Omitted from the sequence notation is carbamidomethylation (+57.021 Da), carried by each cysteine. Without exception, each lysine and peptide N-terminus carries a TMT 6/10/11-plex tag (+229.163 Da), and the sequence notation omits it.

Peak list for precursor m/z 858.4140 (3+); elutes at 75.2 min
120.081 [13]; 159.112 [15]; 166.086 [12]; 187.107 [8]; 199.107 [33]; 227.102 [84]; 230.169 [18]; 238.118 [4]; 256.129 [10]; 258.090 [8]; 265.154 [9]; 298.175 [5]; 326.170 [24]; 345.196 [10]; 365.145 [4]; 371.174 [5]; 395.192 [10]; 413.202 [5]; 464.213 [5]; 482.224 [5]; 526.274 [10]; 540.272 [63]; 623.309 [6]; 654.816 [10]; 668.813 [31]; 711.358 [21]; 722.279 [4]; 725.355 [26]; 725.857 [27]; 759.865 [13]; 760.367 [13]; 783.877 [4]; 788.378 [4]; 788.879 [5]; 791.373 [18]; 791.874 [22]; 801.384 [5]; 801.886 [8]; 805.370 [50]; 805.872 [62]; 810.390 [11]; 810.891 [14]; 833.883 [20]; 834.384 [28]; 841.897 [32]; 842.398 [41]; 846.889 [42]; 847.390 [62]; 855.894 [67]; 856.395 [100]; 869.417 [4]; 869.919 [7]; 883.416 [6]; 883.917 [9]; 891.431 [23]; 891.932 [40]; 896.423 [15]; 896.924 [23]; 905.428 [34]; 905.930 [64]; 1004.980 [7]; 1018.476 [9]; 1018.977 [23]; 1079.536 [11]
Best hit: DCGCKPCICTVPEVSSVF
P(correct): 0.99
Modified residues: only the fixed ones
Molecular formula: C103[13C]8H179N25[15N]2O34S4
Calculated monoisotopic mass: 2572.2200 Da
Matched intensity: 57%
Cleavages seen: 11 of 17
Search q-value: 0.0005
What each peak is:
120.081 [13] [imm(F)]; 159.112 [15] [unknown]; 166.086 [12] [y1]; 187.107 [8] [unknown]; 199.107 [33] [unknown]; 227.102 [84] [unknown]; 230.169 [18] [tag ion]; 238.118 [4] [unknown]; 256.129 [10] [unknown]; 258.090 [8] [unknown]; 265.154 [9] [y2]; 298.175 [5] [internal-TVP]; 326.170 [24] [internal-VPE]; 345.196 [10] [b1]; 365.145 [4] [unknown]; 371.174 [5] [internal-PCI]; 395.192 [10] [unknown]; 413.202 [5] [internal-PEVS]; 464.213 [5] [unknown]; 482.224 [5] [unknown]; 526.274 [10] [unknown]; 540.272 [63] [b5++]; 623.309 [6] [unknown]; 654.816 [10] [unknown]; 668.813 [31] [b7++]; 711.358 [21] [unknown]; 722.279 [4] [b4]; 725.355 [26] [b8++]; 725.857 [27] [b8++ 13C]; 759.865 [13] [unknown]; 760.367 [13] [unknown]; 783.877 [4] [unknown]; 788.378 [4] [unknown]; 788.879 [5] [unknown]; 791.373 [18] [unknown]; 791.874 [22] [unknown]; 801.384 [5] [unknown]; 801.886 [8] [unknown]; 805.370 [50] [b9++]; 805.872 [62] [b9++ 13C]; 810.390 [11] [unknown]; 810.891 [14] [unknown]; 833.883 [20] [unknown]; 834.384 [28] [unknown]; 841.897 [32] [unknown]; 842.398 [41] [unknown]; 846.889 [42] [b10-H2O++]; 847.390 [62] [b10-H2O++ 13C]; 855.894 [67] [b10++]; 856.395 [100] [b10++ 13C]; 869.417 [4] [unknown]; 869.919 [7] [unknown]; 883.416 [6] [unknown]; 883.917 [9] [unknown]; 891.431 [23] [unknown]; 891.932 [40] [unknown]; 896.423 [15] [b11-H2O++]; 896.924 [23] [b11-H2O++ 13C]; 905.428 [34] [b11++]; 905.930 [64] [b11++ 13C]; 1004.980 [7] [unknown]; 1018.476 [9] [b13++]; 1018.977 [23] [unknown]; 1079.536 [11] [b5]

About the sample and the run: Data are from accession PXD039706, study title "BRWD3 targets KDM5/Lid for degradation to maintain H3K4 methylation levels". Material from Drosophila melanogaster was analysed. Experimental condition: material: embryos; time: 18-24 h after egg laying; extract: anti-HA immunoprecipitation; mixed conditions: BRWD3-HA IP and Oregon-R control IP, 3 replicates each. Digestion protease: trypsin. Note that the data were acquired on Orbitrap Fusion with HCD fragmentation.